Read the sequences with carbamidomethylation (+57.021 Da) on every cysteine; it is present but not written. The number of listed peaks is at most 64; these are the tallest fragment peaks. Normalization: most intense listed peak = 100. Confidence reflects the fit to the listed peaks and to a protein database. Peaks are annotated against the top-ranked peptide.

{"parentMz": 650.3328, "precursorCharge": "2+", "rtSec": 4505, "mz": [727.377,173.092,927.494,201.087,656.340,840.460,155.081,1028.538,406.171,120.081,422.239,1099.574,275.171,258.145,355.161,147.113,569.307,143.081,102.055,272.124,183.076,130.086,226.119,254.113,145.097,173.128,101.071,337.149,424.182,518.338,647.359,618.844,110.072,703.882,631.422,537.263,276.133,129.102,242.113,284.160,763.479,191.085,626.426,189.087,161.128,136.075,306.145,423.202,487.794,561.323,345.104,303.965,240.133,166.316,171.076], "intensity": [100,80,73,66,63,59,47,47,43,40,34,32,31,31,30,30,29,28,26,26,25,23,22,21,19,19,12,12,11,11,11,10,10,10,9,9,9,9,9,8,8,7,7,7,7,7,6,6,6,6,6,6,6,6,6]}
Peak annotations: y6 = 727.377, a2 = 173.092, y8 = 927.494, b2 = 201.087, y5 = 656.340, y7 = 840.460, y9 = 1028.538, imm(F) = 120.081, y3 = 422.239, y10 = 1099.574, y2 = 275.171, y2-17 = 258.145, b4-18 = 355.161, y1 = 147.113, y4 = 569.307, internal AA = 143.081, a1 = 102.055, b3 = 272.124, b2-18 = 183.076, y1-17 = 130.086, b3-18 = 254.113, imm(Q) = 101.071, internal FQ = 276.133, y1-18 = 129.102, internal TS = 189.087, internal ASF = 306.145, internal FFQ = 423.202, internal TS-18 = 171.076
Sequences that fit:
- EAATSLASFFQK (confidence 99%)
Modified residues: none
Chemical formula: C59H90N14O19
Error: +0.3 ppm
Matched intensity: 74%
Backbone bonds with an ion: 10 of 11
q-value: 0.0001
Species: Mus musculus
Neutral mass: 1298.651 Da

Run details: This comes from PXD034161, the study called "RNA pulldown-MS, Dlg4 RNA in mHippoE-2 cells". Material from Mus musculus was analysed. Conditions of this sample: strain: mHippoE-2; material: hippocampal cell line lysate; extract: RNA pulldown, streptavidin-agarose, biotin elution. Digestion was done with trypsin. The instrument used was Q Exactive HF.